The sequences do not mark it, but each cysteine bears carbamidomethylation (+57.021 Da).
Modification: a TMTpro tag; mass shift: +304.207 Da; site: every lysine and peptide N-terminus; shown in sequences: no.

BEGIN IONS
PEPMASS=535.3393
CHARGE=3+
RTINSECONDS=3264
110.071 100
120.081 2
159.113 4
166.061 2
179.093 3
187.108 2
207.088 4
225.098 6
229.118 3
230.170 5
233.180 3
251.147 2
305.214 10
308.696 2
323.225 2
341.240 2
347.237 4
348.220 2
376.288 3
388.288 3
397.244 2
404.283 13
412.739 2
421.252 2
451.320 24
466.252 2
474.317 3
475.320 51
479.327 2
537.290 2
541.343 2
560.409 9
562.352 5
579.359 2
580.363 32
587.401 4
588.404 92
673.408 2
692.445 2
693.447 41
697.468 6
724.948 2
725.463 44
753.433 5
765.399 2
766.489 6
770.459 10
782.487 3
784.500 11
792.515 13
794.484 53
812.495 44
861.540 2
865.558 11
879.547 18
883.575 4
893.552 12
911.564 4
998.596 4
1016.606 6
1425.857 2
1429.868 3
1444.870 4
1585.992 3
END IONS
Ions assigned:
y1 +K 451.320
y2 +E 580.363
y3 +L 693.447
y4 +V 792.515
y5 +S 879.547
y6 +H 1016.606
b1 +V 404.283
b2 +A 475.320
b3 +I 588.404
b4 +H 725.463
b5 +S 812.495
b6 +V 911.564
y2-18 562.352
y5-18 861.540
y6-18 998.596
b5-18 794.484
b6-18 893.552
a1 376.288
a3 560.409
a4 697.468
a5 784.500
int(SV-28) 159.113
int(SV) 187.108
int(HS-18) 207.088
int(HS) 225.098
imm(H) 110.071
intact tag 305.214
Possible peptides:
1) VAIHSVLEK | 99%
Modifications: only the fixed ones; Calculated mass: 1602.9954 Da; Matched intensity: 84%; Bonds covered: 8 of 8; Organism: Rattus norvegicus; Order not fixed by the main ion series: none

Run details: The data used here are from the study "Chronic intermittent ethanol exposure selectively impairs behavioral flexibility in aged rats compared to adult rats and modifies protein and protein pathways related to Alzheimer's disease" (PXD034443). Organism: Rattus norvegicus. Experimental condition: material: hippocampus; time: young adult (8 weeks old at start); tmt mix: ethanol gavage and water gavage rats; fraction: 13. Proteins were subjected to digestion with trypsin. The peptides were measured on Q Exactive HF.